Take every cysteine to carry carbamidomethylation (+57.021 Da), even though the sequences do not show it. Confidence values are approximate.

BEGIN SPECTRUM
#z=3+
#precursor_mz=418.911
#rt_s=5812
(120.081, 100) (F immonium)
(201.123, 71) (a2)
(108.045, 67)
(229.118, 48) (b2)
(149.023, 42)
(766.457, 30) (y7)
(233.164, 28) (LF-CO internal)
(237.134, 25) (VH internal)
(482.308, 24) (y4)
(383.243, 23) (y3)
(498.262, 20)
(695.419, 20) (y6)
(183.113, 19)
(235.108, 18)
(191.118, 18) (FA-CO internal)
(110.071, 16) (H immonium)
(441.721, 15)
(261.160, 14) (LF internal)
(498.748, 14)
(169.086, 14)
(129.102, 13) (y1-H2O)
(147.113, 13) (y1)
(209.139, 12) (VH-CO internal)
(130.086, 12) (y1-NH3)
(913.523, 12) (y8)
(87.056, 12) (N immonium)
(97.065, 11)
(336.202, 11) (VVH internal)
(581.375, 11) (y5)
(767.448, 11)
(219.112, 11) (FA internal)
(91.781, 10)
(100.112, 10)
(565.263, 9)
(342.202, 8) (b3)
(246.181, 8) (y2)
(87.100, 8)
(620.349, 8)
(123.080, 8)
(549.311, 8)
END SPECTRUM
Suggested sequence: LDLFANVVHVK [high]
PTMs: none
Elemental formula: C59H95N15O15
Theoretical neutral mass: 1253.7132 Da
Cleavages seen: 9 of 10
Source protein: Isocitrate dehydrogenase [NAD] subunit, mitochondrial (Idh3b, Q91VA7)
Protein positions: 135-145
Protein's organism: Mus musculus

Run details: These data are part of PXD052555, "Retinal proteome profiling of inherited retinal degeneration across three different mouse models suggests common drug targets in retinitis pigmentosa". Biological source: Mus musculus. Retinal proteomes of inherited retinal degeneration mouse models were compared with age- and sex-matched wild-type mice to find shared disease pathways and possible drug targets in retinitis pigmentosa. This set holds the rd10 cohort reared in darkness to postnatal day 28, then moved to cyclic light and sampled at postnatal day 38, with 6 rd10 and 6 wild-type retinas analysed by data-dependent acquisition. Sample details: material: retina; genotype: wild type; health: healthy; time: postnatal day 38; setting: dark rearing to postnatal day 28, then cyclic light rearing for 9 days; sex: male. The protease here was trypsin. MS instrument: Q Exactive | fragmentation: HCD.